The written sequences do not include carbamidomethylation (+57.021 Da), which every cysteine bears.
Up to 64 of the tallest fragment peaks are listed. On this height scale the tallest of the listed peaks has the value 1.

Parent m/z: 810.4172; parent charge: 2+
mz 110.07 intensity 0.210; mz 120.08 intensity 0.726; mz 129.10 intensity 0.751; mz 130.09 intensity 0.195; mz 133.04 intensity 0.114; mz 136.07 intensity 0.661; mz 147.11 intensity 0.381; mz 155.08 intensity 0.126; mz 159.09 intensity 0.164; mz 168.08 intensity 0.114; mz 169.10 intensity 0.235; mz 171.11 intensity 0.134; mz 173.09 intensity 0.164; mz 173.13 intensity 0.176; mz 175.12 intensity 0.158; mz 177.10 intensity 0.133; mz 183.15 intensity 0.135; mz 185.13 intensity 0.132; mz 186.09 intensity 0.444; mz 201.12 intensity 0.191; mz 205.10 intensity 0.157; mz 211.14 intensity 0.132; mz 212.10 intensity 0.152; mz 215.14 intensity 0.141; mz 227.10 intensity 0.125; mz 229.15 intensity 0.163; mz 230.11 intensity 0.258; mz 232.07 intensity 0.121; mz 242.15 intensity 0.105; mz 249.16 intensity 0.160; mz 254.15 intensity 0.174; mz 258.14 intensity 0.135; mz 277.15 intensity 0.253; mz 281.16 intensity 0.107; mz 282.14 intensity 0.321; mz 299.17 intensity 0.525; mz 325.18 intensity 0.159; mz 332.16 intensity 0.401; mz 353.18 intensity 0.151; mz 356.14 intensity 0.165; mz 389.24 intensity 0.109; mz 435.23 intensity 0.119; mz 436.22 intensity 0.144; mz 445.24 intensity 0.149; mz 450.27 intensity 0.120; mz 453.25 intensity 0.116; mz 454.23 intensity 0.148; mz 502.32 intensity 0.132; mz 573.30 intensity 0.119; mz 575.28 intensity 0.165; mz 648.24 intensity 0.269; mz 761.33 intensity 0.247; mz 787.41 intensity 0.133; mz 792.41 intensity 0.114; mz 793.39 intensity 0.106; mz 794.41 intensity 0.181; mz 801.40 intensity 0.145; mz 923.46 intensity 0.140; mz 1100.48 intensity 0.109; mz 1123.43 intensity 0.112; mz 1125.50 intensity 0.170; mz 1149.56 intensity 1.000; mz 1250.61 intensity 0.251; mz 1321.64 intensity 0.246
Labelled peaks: {"y9": 1149.56, "y1-H2O": 129.10, "Y immonium": 136.07, "b3": 299.17, "b2": 186.09, "y1": 147.11, "b3-NH3": 282.14, "y10": 1250.61, "internal PEEYEI": 761.33, "y11": 1321.64, "y1-NH3": 130.09, "y6": 794.41, "internal PEE": 356.14, "y9++": 575.28, "internal AT": 173.09, "b4-NH3": 353.18, "b5-NH3": 454.23, "p-H2O++": 801.40, "y7": 923.46, "y2-H2O": 258.14, "internal GL": 171.11, "y4": 502.32, "internal LA": 185.13, "internal AT-H2O": 155.08, "internal PE": 227.10, "b5-H2O": 453.25, "b2-H2O": 168.08, "y3": 389.24, "b10-H2O": 1100.48, "b3-H2O": 281.16, "internal GLA": 242.15}
Leading candidate: QGLATPEEYEILEK [about even, 45%] or QGLATPEEYELLEK [about even, 45%]
Mass alone cannot separate the I and L versions.
Measured neutral mass: 1618.820 Da

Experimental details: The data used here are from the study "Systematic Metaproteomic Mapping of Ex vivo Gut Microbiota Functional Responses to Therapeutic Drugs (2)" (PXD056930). Experimental condition: organism: human gut metagenome; material: feces (ex vivo cultured gut microbiota). Enzyme: trypsin. Spectra were acquired by HCD fragmentation; the instrument was Orbitrap Exploris 480.